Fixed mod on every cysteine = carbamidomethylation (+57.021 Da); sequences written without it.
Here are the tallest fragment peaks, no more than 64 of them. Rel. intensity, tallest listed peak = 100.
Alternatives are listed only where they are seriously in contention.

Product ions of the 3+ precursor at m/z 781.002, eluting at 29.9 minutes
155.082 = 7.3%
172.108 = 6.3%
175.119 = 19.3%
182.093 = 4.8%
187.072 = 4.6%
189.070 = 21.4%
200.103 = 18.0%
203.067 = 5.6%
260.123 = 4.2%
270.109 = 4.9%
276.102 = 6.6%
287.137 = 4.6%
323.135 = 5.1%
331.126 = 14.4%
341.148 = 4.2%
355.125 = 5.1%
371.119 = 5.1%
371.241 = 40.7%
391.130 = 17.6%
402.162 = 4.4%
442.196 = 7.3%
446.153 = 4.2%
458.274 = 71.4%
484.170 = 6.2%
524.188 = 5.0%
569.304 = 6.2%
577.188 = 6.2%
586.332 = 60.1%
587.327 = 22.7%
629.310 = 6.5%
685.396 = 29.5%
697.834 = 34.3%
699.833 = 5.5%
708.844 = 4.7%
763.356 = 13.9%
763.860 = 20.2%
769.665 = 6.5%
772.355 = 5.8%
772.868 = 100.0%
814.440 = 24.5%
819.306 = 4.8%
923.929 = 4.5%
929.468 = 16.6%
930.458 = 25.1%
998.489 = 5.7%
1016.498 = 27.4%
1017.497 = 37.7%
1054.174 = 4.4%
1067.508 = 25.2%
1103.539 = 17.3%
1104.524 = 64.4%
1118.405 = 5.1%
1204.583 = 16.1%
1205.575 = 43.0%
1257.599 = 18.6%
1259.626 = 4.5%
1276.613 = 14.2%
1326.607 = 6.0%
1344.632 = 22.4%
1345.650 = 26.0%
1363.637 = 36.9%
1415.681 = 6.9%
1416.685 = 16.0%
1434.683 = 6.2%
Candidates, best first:
  MGSDGESDQASATSSDEVQSPVR selected as M+1, 90%
Modifications: none
Molecular formula: C90H146N28O43S
Calculated mass: 2338.9819 Da
Organism: Homo sapiens
Observed mass: 2339.984 Da (M+1 peak)
Stretches of unproven order: M1-G2, G5-E6, S7-A12, P21-V22
Peaks accounted for:
155.082 = 7.3% (unassigned)
172.108 = 6.3% (int. QA-CO)
175.119 = 19.3% (y1)
182.093 = 4.8% (unassigned)
187.072 = 4.6% (int. GE)
189.070 = 21.4% (b2)
200.103 = 18.0% (int. QA)
203.067 = 5.6% (int. SD)
260.123 = 4.2% (int. SAT)
270.109 = 4.9% (unassigned)
276.102 = 6.6% (b3)
287.137 = 4.6% (int. QAS)
323.135 = 5.1% (unassigned)
331.126 = 14.4% (int. SDQ)
341.148 = 4.2% (unassigned)
355.125 = 5.1% (unassigned)
371.119 = 5.1% (unassigned)
371.241 = 40.7% (y3)
391.130 = 17.6% (b4)
402.162 = 4.4% (int. SDQA)
442.196 = 7.3% (unassigned)
446.153 = 4.2% (unassigned)
458.274 = 71.4% (y4)
484.170 = 6.2% (unassigned)
524.188 = 5.0% (unassigned)
569.304 = 6.2% (y5-NH3)
577.188 = 6.2% (b6)
586.332 = 60.1% (y5)
587.327 = 22.7% (unassigned)
629.310 = 6.5% (y12-H2O++)
685.396 = 29.5% (y6)
697.834 = 34.3% (unassigned)
699.833 = 5.5% (unassigned)
708.844 = 4.7% (y14-NH3++)
763.356 = 13.9% (unassigned)
763.860 = 20.2% (unassigned)
769.665 = 6.5% (unassigned)
772.355 = 5.8% (unassigned)
772.868 = 100.0% (y15-NH3++)
814.440 = 24.5% (y7)
819.306 = 4.8% (unassigned)
923.929 = 4.5% (unassigned)
929.468 = 16.6% (y8)
930.458 = 25.1% (unassigned)
998.489 = 5.7% (y9-H2O)
1016.498 = 27.4% (y9)
1017.497 = 37.7% (y9 isotope)
1054.174 = 4.4% (unassigned)
1067.508 = 25.2% (unassigned)
1103.539 = 17.3% (y10)
1104.524 = 64.4% (unassigned)
1118.405 = 5.1% (b12-H2O)
1204.583 = 16.1% (y11)
1205.575 = 43.0% (unassigned)
1257.599 = 18.6% (y12-H2O)
1259.626 = 4.5% (unassigned)
1276.613 = 14.2% (unassigned)
1326.607 = 6.0% (unassigned)
1344.632 = 22.4% (y13-H2O)
1345.650 = 26.0% (unassigned)
1363.637 = 36.9% (unassigned)
1415.681 = 6.9% (y14-H2O)
1416.685 = 16.0% (y14-H2O isotope)
1434.683 = 6.2% (unassigned)

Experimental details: The material is from Homo sapiens. The protein sample was treated with trypsin for digestion. Ion dissociation was performed by HCD.